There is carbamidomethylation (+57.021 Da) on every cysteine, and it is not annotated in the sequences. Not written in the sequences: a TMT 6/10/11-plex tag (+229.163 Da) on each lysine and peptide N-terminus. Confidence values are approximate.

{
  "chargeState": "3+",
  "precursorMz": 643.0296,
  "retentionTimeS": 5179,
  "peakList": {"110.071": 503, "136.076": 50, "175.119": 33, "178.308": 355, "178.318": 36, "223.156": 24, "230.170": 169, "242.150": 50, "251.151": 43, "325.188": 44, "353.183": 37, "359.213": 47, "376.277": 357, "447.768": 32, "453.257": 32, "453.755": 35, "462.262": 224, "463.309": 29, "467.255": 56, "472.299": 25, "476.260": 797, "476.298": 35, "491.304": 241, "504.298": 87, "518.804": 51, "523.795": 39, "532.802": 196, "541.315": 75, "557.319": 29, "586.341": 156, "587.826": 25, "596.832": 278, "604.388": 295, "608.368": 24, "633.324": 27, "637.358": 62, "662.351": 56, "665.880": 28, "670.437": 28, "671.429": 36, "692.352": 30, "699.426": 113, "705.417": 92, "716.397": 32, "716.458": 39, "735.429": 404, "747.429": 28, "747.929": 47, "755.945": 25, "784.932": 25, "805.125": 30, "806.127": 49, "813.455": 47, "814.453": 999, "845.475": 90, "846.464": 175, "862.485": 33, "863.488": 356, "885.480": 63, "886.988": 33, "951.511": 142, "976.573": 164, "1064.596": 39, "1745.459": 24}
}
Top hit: EINLDHLQMLDK
ID confidence: 99%
Close rivals: -
PTMs: only the fixed ones; Mass error: +1.0 ppm; Explained intensity: 77%; Cleavages seen: 11 of 11; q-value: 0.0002; Measured neutral mass: 1926.067 Da; Residues whose order the peaks leave open: none
Assigned peaks:
814.45,b5
476.26,b6++
110.07,immonium H
735.43,y4
376.28,y1
863.49,y5
604.39,y3
596.83,b8++
491.30,y2
532.80,b7++
846.46,y5-NH3
230.17,whole tag
976.57,y6
586.34,b3
951.51,b6
699.43,b4
845.48,y5-H2O
637.36,precursor-NH3+++
662.35,b9++
467.26,b6-H2O++
242.15,internal LQ
359.21,b1
251.15,internal HL
523.80,b7-H2O++
1064.60,b7
671.43,a4
557.32,y7++
472.30,b2
587.83,b8-H2O++
784.93,y11++
223.16,internal HL-CO

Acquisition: Biological source: Arabidopsis thaliana. Recorded for this sample: strain: Col-4; material: seedlings; genotype: wild type; medium: half-strength Murashige and Skoog, 1% sucrose, agar; fraction: 5. The peptides result from digestion with trypsin. Setup: Orbitrap Fusion Lumos, HCD.